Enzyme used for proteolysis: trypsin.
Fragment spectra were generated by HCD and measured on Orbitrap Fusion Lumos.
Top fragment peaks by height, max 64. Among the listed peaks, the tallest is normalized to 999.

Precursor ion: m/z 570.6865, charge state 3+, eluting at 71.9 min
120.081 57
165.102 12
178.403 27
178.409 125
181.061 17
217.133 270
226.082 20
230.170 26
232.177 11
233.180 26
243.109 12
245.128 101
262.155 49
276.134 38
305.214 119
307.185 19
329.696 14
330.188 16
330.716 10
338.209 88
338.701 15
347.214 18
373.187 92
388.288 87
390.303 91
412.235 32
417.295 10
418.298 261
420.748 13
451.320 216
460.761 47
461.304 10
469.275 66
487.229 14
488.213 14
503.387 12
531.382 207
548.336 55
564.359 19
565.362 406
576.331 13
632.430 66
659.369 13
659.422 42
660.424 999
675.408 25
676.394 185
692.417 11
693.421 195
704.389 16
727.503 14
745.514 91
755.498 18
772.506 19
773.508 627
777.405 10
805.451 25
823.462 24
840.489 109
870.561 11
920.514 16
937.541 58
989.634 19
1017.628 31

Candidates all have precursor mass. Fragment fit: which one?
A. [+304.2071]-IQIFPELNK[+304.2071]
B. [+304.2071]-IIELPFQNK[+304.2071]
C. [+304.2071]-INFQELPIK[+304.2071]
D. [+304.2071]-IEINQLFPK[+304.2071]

[+304.2071]-IIELPFQNK[+304.2071], option B. Matched b and y ions: 3 for A, 14 for B, 2 for C and 3 for D.

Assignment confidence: 0.99
Identified fragments:
660.424: b3
773.508: b4
565.362: y2
217.133: internal-PF-CO
418.298: b1
451.320: y1
531.382: b2
693.421: y3
676.394: y3-NH3
305.214: intact tag
840.489: y4
245.128: internal-PF
373.187: internal-PFQ
745.514: a4
390.303: a1
469.275: y5 2+
632.430: a3
937.541: y5
120.081: immonium F
548.336: y2-NH3
460.761: y5-NH3 2+
276.134: internal-FQ
412.235: y4-NH3 2+
1017.628: b6
675.408: y3-H2O
823.462: y4-NH3
989.634: a6
755.498: b4-H2O
347.214: y3 2+
920.514: y5-NH3
338.701: y3-NH3 2+
487.229: internal-PFQN
420.748: y4 2+
243.109: internal-QN
503.387: a2
870.561: b5